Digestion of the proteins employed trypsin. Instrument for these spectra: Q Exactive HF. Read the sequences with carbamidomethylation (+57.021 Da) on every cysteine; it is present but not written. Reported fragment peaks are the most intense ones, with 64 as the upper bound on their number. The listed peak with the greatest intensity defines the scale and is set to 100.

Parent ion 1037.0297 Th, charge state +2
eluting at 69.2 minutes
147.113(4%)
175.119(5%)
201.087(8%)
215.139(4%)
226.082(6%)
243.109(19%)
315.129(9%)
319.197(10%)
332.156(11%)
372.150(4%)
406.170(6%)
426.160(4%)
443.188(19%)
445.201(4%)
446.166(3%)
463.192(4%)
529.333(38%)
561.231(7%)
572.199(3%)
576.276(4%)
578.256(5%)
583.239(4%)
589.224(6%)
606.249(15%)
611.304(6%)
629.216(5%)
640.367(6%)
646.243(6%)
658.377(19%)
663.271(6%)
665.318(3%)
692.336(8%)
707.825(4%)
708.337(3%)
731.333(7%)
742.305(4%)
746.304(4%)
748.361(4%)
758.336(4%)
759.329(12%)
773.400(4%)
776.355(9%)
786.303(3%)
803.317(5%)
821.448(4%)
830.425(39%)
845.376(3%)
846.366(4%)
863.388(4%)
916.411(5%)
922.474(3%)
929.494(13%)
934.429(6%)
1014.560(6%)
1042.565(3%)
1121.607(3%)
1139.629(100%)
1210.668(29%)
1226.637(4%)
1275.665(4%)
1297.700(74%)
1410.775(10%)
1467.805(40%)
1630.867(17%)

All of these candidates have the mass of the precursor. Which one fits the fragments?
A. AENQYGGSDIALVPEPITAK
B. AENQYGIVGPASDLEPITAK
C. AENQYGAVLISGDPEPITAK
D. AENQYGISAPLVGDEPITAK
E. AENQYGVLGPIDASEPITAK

AENQYGISAPLVGDEPITAK, option D. Tally of matched b and y ions: 12 for A, 14 for B, 12 for C, 21 for D and 12 for E.

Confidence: confident
Fragment matches:
y1 +K	147.11
y3 +TA	319.20
y5 +PI	529.33
y6 +E	658.38
y7 +D	773.40
y8 +G	830.43
y9 +V	929.49
y11 +PL	1139.63
y12 +A	1210.67
y13 +S	1297.70
y14 +I	1410.78
y15 +G	1467.81
y16 +Y	1630.87
b2 +AE	201.09
b3 +N	315.13
b4 +Q	443.19
b5 +Y	606.25
b6 +G	663.27
b7 +I	776.36
b8 +S	863.39
b9 +A	934.43
y6-H2O	640.37
b4-NH3	426.16
b5-NH3	589.22
b6-NH3	646.24
b7-NH3	759.33
b8-H2O	845.38
b8-NH3	846.37
b9-H2O	916.41
a5	578.26
a7	748.36
int(IT)	215.14
int(NQ)	243.11
int(ENQ)	372.15
int(NQY)	406.17
int(NQYG)	463.19
int(PLVGDE)	611.30